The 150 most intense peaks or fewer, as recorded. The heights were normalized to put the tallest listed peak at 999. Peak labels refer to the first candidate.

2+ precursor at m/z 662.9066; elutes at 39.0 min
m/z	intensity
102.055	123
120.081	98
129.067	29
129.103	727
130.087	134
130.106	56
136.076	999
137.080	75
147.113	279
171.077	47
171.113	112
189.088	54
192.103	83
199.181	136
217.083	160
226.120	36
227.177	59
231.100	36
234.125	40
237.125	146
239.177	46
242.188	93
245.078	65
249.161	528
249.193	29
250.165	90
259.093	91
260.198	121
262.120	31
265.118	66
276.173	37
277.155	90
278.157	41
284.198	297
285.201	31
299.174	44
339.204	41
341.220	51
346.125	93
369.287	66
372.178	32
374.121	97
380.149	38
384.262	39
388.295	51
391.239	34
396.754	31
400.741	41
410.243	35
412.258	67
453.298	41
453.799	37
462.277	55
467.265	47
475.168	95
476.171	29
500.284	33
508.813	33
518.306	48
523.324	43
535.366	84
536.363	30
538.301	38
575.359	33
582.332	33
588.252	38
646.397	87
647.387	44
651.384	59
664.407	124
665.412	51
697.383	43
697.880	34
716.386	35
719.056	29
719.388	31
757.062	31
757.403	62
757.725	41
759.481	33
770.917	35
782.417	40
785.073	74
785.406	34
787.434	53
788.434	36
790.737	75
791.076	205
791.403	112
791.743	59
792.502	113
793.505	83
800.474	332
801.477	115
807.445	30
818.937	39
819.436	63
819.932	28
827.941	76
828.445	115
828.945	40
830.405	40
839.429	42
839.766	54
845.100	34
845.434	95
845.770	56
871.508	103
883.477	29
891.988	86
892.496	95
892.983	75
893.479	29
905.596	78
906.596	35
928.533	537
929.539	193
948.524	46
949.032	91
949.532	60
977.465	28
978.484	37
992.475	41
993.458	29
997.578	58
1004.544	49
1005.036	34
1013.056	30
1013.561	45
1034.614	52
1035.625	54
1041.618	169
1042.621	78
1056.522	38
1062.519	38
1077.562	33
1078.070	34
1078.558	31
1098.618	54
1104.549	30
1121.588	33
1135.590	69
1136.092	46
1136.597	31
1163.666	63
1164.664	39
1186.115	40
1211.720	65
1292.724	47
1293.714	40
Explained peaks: [(129.103, "y1-H2O+"), (928.533, "y9+"), (800.474, "y7+"), (284.198, "b3+"), (147.113, "y1+"), (929.539, "y9+ isotope"), (1041.618, "y10+"), (130.087, "y1-NH3+"), (801.477, "y7+ isotope"), (171.113, "b2+"), (871.508, "y8+"), (1042.621, "y10+ isotope"), (1211.720, "y12+"), (130.106, "y1-H2O+ isotope"), (462.277, "y4+"), (341.220, "int GLIG"), (523.324, "int PQLAL"), (400.741, "y7++"), (339.204, "int PQL"), (226.120, "int GAP"), (410.243, "int APQL"), (391.239, "y3+"), (575.359, "y5+"), (285.201, "b3+ isotope")]
Leading candidate: IGLIGAPQLALMK
How sure: fairly confident, 90%
Could also be: IGLIGAPQLAMLK (doubtful, 5%)
The peaks leave doubt about the order of one residue pair.
PTMs: none; Formula: C61H109N15O15S; Monoisotopic mass: 1323.7948 Da; Backbone bonds with an ion: 10 of 12; Stretches of unproven order: P7-Q8, L11-M12
Probable co-eluting peptide: IYTDEELKNFTEEELKEFKIK (4+, m/z 662.35): y2+ 260.198, b2+ 277.155, y3+ 388.295, y4+ 535.366, y5+ 664.407, y6+ 792.502, y9+ 1163.666

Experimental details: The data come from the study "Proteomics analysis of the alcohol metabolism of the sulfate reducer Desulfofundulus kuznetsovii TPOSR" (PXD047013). This sample is of Desulfofundulus sp. TPOSR origin. Conditions of this sample: strain: TPOSR (DSM 110707); genome: GCF_011393055.1; material: cells; treatment: lactate (20 mM) as electron donor; time: mid-exponential phase. Digestion protease: trypsin. The measurements used Orbitrap Exploris 480 as the mass spectrometer and HCD for fragmentation.